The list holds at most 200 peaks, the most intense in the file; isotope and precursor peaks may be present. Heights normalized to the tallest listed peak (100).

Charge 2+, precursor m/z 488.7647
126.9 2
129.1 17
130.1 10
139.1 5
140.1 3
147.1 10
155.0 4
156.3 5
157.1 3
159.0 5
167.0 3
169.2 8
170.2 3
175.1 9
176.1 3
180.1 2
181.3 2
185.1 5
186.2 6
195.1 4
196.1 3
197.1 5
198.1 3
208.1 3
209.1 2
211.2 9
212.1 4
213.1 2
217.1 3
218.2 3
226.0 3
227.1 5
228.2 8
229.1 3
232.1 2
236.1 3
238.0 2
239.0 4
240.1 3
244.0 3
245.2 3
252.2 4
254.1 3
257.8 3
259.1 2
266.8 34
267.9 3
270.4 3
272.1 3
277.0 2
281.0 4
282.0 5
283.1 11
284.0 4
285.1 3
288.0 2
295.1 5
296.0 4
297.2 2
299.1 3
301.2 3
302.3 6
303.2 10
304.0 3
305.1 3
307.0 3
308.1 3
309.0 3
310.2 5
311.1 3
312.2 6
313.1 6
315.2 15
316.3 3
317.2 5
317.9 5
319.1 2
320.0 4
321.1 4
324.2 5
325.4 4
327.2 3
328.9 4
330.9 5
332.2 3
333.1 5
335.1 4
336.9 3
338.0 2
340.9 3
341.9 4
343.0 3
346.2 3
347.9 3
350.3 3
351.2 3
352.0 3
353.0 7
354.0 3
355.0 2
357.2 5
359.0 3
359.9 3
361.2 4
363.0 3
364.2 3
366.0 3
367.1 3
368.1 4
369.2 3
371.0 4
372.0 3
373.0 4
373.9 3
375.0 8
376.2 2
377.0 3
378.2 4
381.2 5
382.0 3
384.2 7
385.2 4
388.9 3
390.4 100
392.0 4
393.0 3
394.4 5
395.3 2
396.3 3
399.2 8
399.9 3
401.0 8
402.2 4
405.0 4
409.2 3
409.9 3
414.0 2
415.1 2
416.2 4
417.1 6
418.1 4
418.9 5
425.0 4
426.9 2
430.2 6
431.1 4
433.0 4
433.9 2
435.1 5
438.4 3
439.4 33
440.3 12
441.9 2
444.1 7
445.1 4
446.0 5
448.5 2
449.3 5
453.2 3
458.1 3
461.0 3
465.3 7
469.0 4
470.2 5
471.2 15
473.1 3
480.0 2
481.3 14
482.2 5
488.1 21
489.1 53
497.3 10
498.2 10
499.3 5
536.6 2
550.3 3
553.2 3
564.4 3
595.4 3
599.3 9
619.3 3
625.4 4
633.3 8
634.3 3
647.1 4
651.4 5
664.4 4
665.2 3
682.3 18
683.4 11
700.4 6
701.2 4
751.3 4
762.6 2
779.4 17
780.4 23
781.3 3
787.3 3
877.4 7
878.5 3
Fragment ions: y1 +K = 147.1, y2 +A = 218.2, y3 +P = 315.2, y7 = 780.4, b2 +VP = 197.1, b3 +G = 254.1, y1-H2O = 129.1, y5-H3PO4 = 497.3, y7-H3PO4 = 682.3, y8-H3PO4 = 779.4, y8-H3PO4 2+ = 390.4, b6-H3PO4 = 564.4, y7 iso1 = 781.3
Likeliest peptide: VPGKLS(ph)PAK
Probability: 0.99
Matched intensity: 20% | Backbone bonds with an ion: 5 of 8 | Protein: Nuclear pore complex protein Nup214 (Nup214, Q80U93) | Taxon: Mus musculus | Precursor neutral mass: 975.515 Da | Residues the ladder does not order: V1-P2, K4-S6

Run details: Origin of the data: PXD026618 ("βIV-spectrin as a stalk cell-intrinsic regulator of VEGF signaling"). The sample was taken from Mus musculus. Experimental condition: material: endothelial cells; extract: phosphopeptide enrichment, Fe-NTA. MS instrument: Orbitrap Fusion Lumos. Fragment m/z values are accurate only to about 0.5.